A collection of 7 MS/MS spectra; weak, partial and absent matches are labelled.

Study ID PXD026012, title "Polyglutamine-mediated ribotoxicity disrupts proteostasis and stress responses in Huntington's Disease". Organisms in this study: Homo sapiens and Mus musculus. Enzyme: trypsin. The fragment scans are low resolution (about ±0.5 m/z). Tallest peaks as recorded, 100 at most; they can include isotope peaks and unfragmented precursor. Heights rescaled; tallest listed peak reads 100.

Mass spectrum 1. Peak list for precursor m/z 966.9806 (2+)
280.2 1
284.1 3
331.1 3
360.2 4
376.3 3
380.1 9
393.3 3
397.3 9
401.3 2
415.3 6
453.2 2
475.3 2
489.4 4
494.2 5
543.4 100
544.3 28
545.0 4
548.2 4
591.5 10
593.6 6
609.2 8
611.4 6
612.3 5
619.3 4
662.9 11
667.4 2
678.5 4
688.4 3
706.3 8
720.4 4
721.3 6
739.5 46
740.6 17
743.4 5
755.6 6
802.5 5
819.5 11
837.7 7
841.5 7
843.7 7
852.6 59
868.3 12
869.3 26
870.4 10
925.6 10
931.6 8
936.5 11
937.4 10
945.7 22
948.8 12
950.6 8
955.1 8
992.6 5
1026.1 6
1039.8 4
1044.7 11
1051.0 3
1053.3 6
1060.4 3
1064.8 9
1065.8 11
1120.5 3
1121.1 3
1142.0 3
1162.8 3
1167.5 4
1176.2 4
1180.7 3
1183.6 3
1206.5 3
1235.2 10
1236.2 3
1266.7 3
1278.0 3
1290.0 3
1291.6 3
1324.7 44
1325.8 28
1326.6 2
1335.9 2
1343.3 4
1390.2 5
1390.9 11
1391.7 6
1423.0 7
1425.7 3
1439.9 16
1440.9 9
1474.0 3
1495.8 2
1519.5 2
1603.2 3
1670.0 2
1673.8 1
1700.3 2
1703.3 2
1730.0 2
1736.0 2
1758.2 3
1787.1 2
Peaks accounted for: 331.1 [b2]; 494.2 [b3]; 543.4 [y4]; 544.3 [y4 iso1]; 591.5 [b4-H2O]; 609.2 [b4]; 662.9 [y11^2+]; 688.4 [b5-H2O]; 706.3 [b5]; 720.4 [y12^2+]; 739.5 [y6]; 740.6 [y6 iso1]; 841.5 [a6]; 852.6 [y14^2+]; 868.3 [y7]; 869.3 [b6]; 870.4 [b6 iso1]; 950.6 [b7-H2O]; 1064.8 [y9]; 1291.6 [b10]; 1324.7 [y11]; 1325.8 [y11 iso1]; 1390.9 [b11]; 1439.9 [y12]; 1440.9 [y12 iso1]; 1673.8 [b13]
Best candidate: (carb)-WTYDPYVPEPVPWLK (high, 90%)
Elemental formula: C96H129N19O24

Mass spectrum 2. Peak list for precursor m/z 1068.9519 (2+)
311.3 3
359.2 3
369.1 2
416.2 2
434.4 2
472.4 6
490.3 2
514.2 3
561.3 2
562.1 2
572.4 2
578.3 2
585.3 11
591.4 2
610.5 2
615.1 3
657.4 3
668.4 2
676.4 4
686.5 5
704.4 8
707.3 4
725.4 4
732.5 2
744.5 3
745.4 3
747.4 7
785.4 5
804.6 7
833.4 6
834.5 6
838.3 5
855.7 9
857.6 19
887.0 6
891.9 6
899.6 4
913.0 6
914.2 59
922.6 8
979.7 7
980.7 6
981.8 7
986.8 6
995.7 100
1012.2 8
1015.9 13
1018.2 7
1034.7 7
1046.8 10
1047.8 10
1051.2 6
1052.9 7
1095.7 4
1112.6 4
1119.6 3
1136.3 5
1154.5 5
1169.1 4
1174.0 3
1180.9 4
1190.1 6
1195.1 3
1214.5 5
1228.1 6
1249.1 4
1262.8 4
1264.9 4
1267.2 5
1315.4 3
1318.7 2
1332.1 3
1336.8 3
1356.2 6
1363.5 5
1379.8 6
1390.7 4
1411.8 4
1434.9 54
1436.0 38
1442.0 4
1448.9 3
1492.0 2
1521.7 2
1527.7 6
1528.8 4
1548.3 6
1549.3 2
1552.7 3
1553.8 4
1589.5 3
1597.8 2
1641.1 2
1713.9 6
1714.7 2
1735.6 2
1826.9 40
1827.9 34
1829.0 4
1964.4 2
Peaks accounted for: 311.3 [y2]; 359.2 [b3]; 472.4 [b4]; 585.3 [b5]; 610.5 [y4]; 745.4 [b6]; 747.4 [y5]; 804.6 [y6]; 833.4 [y13^2+]; 857.6 [b14^2+ or y7-H2O]; 914.2 [b15^2+]; 995.7 [b16^2+]; 1012.2 [y16^2+]; 1390.7 [b12]; 1527.7 [b13]; 1528.8 [b13 iso1]; 1552.7 [y12]; 1553.8 [y12 iso1]; 1713.9 [b14]; 1826.9 [b15]; 1827.9 [b15 iso1]
Best candidate: (carb)-ADELLC(cam)WEDSAGHWLYE (high, 90%)
Elemental formula: C95H129N23O32S

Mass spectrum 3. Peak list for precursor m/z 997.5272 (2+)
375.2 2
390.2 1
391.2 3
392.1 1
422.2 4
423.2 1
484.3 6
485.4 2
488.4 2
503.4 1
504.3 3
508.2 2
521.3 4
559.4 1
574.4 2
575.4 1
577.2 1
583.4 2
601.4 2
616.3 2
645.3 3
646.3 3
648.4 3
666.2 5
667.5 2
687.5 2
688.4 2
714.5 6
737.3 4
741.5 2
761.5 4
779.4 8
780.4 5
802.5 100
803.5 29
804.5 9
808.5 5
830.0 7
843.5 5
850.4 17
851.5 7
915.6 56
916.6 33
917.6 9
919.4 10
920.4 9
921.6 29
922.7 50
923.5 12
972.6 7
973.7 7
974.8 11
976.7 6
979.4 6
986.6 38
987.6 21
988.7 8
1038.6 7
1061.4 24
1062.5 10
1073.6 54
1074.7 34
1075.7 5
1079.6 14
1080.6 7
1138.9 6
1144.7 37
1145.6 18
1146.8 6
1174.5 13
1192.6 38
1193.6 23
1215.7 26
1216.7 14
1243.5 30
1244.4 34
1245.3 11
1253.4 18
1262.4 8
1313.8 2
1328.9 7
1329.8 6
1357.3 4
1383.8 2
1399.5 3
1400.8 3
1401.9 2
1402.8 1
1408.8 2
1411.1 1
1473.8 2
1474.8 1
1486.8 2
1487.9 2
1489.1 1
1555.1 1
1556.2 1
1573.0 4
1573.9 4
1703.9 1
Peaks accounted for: 422.2 [y3]; 423.2 [y3 iso1]; 504.3 [y4-NH3]; 508.2 [b4]; 521.3 [y4]; 577.2 [b5-H2O]; 648.4 [b6-H2O]; 666.2 [b6]; 687.5 [y6-H2O]; 761.5 [b7-H2O]; 779.4 [b7]; 780.4 [b7 iso1]; 802.5 [y7]; 803.5 [y7 iso1]; 850.4 [b8]; 851.5 [b8 iso1]; 915.6 [y8]; 916.6 [y8 iso1]; 921.6 [b9]; 986.6 [y9]; 987.6 [y9 iso1]; 1061.4 [b11-H2O]; 1062.5 [b11-H2O iso1]; 1073.6 [y10]; 1074.7 [y10 iso1]; 1079.6 [b11]; 1080.6 [b11 iso1]; 1144.7 [y11]; 1145.6 [y11 iso1]; 1174.5 [b12-H2O]; 1192.6 [b12]; 1193.6 [b12 iso1]; 1215.7 [y12]; 1216.7 [y12 iso1]; 1328.9 [y13]; 1329.8 [y13 iso1]; 1473.8 [b15]; 1474.8 [b15 iso1]; 1486.8 [y15]; 1487.9 [y15 iso1]; 1573.0 [b16]; 1573.9 [b16 iso1]
Best candidate: YAIC(cam)SALAASALPALVM(cam)SK (moderate, 65%) or YAIC(cam)SALAASALPALVMSK(cam) (very low, 5%)

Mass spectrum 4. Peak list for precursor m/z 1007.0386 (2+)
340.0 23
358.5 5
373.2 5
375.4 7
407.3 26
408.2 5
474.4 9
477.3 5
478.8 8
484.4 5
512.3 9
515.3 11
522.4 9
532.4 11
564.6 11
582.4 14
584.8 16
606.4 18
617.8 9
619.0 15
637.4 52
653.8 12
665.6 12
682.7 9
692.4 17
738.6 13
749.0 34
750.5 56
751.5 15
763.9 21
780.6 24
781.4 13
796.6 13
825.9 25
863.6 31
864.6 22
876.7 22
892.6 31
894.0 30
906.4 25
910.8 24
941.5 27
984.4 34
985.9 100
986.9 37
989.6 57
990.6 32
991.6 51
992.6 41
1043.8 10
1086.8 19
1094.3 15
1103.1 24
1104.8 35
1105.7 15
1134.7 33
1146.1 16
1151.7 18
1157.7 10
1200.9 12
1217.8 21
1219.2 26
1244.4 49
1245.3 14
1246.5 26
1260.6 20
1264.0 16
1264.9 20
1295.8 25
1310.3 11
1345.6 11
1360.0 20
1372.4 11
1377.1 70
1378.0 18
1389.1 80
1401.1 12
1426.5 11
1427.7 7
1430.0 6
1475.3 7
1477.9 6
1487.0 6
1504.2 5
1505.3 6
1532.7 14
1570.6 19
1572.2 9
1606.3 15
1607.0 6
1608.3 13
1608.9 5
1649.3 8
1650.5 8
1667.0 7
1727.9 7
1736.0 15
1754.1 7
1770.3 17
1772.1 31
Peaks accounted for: 407.3 [y3]; 408.2 [y3 iso1]; 484.4 [a4]; 512.3 [b4]; 522.4 [y4]; 637.4 [y5]; 750.5 [y6]; 751.5 [y6 iso1]; 796.6 [b6]; 863.6 [y7]; 864.6 [y7 iso1]; 892.6 [b7-NH3]; 991.6 [y8]; 992.6 [y8 iso1]; 1086.8 [y9-H2O]; 1104.8 [y9]; 1105.7 [y9 iso1]; 1217.8 [y10]; 1264.0 [b10]; 1360.0 [b11-NH3]; 1377.1 [b11]; 1378.0 [b11 iso1]; 1389.1 [y11]; 1607.0 [b13]; 1649.3 [y13]
Best candidate: SNYFLK(carb)IIQLLDDYPK (high, 85%)
Elemental formula: C95H145N21O27

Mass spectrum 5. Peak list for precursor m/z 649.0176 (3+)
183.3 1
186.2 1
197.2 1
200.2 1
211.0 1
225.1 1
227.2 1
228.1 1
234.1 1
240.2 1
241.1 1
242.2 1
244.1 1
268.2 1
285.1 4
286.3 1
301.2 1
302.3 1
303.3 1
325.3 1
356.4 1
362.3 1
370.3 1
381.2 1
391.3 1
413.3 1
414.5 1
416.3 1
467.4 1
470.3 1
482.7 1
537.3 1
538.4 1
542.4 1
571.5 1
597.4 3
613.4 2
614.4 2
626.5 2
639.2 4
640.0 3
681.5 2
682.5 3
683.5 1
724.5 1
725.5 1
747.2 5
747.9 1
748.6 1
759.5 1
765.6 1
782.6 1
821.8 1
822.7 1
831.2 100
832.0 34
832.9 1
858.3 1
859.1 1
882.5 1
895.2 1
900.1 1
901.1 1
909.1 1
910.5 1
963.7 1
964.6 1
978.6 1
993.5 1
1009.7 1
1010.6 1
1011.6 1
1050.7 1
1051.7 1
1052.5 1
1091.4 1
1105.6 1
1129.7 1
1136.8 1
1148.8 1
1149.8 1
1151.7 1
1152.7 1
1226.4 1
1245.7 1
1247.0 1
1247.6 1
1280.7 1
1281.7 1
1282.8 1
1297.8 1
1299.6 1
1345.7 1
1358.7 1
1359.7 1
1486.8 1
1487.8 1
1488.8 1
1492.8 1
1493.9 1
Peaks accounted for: 285.1 [b2]; 597.4 [y16^3+]; 747.2 [y13^2+]; 831.2 [y15^2+]
Best candidate: (cam)-VKPAPDETSFSEALLKR (very low, 30%) or VK(cam)PAPDETSFSEALLKR (very low, 5%)

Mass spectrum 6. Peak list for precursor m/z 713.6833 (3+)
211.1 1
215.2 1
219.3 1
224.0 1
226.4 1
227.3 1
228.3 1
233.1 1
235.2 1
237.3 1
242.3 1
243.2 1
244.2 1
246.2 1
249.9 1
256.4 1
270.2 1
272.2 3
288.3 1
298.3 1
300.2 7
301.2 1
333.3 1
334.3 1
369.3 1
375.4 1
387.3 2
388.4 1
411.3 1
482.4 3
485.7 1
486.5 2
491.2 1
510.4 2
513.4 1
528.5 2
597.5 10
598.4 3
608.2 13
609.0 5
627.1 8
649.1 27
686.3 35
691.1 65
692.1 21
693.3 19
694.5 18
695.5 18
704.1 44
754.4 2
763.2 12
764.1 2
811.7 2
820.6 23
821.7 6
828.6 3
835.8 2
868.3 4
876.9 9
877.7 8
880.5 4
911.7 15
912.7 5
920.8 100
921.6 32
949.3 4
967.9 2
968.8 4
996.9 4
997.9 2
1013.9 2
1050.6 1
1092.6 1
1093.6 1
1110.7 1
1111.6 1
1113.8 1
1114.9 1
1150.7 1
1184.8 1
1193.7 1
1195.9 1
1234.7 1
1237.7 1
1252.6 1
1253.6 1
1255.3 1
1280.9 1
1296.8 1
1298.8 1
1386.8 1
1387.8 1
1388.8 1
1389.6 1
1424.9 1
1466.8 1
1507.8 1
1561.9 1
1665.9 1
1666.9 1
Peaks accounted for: no ion series assigned
Best candidate: unassigned

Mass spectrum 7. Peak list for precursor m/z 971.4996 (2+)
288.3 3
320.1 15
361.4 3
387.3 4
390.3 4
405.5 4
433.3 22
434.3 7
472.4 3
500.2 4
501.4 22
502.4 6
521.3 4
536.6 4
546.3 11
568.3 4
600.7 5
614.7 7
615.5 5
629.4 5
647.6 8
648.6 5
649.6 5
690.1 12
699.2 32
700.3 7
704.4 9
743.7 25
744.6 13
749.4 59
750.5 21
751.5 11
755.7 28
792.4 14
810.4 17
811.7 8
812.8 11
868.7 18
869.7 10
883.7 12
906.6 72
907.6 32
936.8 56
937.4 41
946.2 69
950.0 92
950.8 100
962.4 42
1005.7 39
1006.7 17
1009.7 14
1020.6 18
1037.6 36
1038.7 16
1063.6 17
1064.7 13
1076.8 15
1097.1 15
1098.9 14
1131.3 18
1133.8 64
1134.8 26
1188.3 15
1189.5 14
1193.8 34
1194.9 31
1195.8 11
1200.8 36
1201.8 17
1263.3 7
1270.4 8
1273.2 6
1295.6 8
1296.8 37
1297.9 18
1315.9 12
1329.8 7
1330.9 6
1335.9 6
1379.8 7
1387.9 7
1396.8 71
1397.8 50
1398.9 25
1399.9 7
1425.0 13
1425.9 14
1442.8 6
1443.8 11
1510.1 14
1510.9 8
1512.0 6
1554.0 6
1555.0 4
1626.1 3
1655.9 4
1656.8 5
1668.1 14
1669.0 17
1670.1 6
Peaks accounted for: 320.1 [b2]; 390.3 [y3]; 433.3 [b3]; 434.3 [b3 iso1]; 521.3 [y4]; 546.3 [b4]; 699.2 [y12^2+]; 749.4 [y6]; 750.5 [y6 iso1]; 755.7 [y13^2+]; 868.7 [y15^2+]; 962.4 [prec-H2O^2+]; 1063.6 [y9 or b9-NH3]; 1193.8 [b10]; 1194.9 [b10 iso1]; 1200.8 [y10]; 1201.8 [y10 iso1]; 1379.8 [y12-NH3]; 1396.8 [y12]; 1397.8 [y12 iso1]
Best candidate: (carb)-YLILPVHSNIPMMDQK (moderate, 75%)